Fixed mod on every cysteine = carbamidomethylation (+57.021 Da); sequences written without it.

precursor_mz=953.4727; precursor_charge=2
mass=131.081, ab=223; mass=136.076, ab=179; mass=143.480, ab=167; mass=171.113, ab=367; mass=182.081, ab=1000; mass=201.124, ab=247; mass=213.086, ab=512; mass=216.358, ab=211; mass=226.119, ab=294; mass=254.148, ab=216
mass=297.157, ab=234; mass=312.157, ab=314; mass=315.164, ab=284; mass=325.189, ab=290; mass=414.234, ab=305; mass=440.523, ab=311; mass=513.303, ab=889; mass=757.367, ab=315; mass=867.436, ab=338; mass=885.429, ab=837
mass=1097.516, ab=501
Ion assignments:
182.08 → y(1) +Y
414.23 → b(5)
513.30 → b(6) +V
757.37 → b(8) +ED
885.43 → b(9) +Q
1097.52 → b(11) +PD
226.12 → b(3)-H2O
325.19 → b(4)-H2O
171.11 → int VA
201.12 → int LS
213.09 → int PD
312.16 → int PDV
315.16 → int GSVA
136.08 → Y immonium
Sequence: VGSVAVEDQPDVSAVLSAY, 0.90
PTMs: none | Monoisotopic mass: 1904.9367 Da | Precursor error: -3.1 ppm | Bond coverage: 6 of 18 | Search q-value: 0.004 | Specificity: one end was not made by the enzyme

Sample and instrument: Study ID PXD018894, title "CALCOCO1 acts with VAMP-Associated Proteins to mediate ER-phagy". The origin of the sample is Homo sapiens. The digesting enzyme was trypsin. The fragmentation method was HCD, and the measurements were made on Q Exactive.